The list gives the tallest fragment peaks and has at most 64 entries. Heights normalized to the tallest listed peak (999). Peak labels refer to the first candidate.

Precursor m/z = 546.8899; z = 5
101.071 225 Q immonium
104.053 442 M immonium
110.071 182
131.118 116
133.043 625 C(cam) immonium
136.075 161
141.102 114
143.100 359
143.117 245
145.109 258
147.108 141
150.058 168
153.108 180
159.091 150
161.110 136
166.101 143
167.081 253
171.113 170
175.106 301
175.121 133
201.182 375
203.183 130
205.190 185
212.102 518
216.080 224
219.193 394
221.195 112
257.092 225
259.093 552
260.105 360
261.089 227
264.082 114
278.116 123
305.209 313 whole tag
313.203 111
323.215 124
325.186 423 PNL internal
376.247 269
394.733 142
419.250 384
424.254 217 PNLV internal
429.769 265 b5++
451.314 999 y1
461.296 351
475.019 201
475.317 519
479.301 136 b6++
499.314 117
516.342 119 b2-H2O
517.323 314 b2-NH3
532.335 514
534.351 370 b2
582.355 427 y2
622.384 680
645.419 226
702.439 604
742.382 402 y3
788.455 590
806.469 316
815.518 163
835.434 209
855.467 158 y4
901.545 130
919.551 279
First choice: TK(+304.21)PNLVVC(+57.02)MDDQGLIC(+57.02)MK(+304.21)
Conf.: 90%
Next best: none close
Theoretical neutral mass: 2729.4198 Da
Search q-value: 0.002
Protein match: Fatty acid-binding protein adipocyte-type (A0A7M3THG9)
Location: 37-54
Taxon: Ctenopharyngodon idella
Residues the ladder does not order: T1-K2, P3-L5, V7-L14

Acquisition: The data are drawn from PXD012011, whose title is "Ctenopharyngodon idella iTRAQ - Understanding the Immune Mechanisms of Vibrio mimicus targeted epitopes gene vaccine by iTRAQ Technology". Derived from Ctenopharyngodon idella. Proteolysis: trypsin. Recorded on Q Exactive.